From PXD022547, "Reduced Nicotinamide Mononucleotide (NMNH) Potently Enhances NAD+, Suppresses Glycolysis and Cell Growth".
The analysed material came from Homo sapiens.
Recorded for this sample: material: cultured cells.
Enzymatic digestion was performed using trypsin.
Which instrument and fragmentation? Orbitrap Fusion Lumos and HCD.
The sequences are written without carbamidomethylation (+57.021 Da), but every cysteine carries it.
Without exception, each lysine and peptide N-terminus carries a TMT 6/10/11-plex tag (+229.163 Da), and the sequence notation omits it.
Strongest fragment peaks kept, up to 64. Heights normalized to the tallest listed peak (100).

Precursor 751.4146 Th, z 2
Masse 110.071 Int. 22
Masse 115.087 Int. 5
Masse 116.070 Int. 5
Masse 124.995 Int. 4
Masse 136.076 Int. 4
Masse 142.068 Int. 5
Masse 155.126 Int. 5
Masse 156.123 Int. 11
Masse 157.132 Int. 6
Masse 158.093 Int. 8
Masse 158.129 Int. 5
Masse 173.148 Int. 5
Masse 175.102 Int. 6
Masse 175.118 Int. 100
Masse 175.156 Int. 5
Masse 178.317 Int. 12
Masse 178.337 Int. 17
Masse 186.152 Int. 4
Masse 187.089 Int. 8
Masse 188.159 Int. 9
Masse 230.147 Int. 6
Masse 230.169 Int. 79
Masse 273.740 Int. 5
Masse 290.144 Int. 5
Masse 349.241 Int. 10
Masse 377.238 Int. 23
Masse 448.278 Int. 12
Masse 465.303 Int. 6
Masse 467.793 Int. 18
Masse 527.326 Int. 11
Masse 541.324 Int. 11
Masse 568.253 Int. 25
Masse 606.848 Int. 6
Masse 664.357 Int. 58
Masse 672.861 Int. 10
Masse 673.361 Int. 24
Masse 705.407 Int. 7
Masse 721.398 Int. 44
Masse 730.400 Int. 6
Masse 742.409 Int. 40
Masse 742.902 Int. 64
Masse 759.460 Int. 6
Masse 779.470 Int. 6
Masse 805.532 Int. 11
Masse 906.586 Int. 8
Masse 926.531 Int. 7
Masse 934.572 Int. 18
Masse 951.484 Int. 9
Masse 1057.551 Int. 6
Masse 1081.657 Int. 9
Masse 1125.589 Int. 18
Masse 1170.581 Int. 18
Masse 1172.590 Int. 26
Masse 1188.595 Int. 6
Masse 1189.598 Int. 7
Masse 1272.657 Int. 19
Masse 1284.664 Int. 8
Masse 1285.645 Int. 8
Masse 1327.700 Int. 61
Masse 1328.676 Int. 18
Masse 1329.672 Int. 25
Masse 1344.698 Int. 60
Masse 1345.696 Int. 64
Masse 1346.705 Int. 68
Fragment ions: 175.12 y1; 290.14 y2; 568.25 y4; 1125.59 y7; 377.24 b1; 448.28 b2; 805.53 b3; 934.57 b4; 467.79 b4++; 541.32 b5++; 606.85 b6++; 1327.70 b7; 664.36 b7++; 158.09 y1-NH3; 349.24 a1; 742.41 prec-H2O++; 742.90 prec-NH3++; 705.41 AKEF internal; 230.17 tag ion
Assignment: FAKEFMDR
Est. probability: 99%
Chemical formula: C63[13C]8H110N14[15N]2O17S
Theoretical neutral mass: 1500.8165 Da
Error: -1.2 ppm
Explained intensity: 48%
Backbone bonds with an ion: 7 of 7
Protein match: Trifunctional purine biosynthetic protein adenosine-3 (GART, P22102)
Organism: Homo sapiens